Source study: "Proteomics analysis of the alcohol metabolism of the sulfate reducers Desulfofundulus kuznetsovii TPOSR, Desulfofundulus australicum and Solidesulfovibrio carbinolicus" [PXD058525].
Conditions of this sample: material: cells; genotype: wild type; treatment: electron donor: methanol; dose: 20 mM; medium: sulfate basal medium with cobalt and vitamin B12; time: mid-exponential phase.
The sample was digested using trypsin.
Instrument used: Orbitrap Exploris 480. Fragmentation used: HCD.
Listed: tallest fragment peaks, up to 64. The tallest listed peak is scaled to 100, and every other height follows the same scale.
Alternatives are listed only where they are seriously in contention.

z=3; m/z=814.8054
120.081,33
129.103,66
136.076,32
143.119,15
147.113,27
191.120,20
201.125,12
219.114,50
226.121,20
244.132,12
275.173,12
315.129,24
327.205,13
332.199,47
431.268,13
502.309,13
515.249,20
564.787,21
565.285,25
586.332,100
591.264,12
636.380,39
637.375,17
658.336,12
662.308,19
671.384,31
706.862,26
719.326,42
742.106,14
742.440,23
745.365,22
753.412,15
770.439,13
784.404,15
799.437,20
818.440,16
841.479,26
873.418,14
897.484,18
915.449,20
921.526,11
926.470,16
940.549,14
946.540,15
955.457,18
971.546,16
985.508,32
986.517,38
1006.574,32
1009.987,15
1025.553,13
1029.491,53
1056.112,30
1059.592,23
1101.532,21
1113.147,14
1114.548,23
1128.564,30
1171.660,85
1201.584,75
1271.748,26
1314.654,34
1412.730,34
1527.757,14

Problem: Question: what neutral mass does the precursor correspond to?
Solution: Take the m/z, subtract 1.00728, multiply what remains by 3, and you get 2441.394 Da.

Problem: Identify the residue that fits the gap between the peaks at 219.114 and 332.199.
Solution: Taking the difference yields 113.085, in agreement with leucine or isoleucine (L/I), residue mass 113.084.

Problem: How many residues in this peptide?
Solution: 22 amino acid residues.

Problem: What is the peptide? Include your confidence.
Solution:
#1 AFLVAVNKTDLVPQKDMLALQK (99%)

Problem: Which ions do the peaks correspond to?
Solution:
120.081,immonium F
129.103,y1-H2O
147.113,y1
191.120,a2
219.114,b2
275.173,y2
332.199,b3
431.268,b4
502.309,b5
586.332,y10++
636.380,b12++
742.106,y20+++
742.440,y20+++ isotope
818.440,y7
921.526,y16++
946.540,y8
1006.574,y18++
1056.112,y19++
1059.592,b10
1171.660,y10
1271.748,b12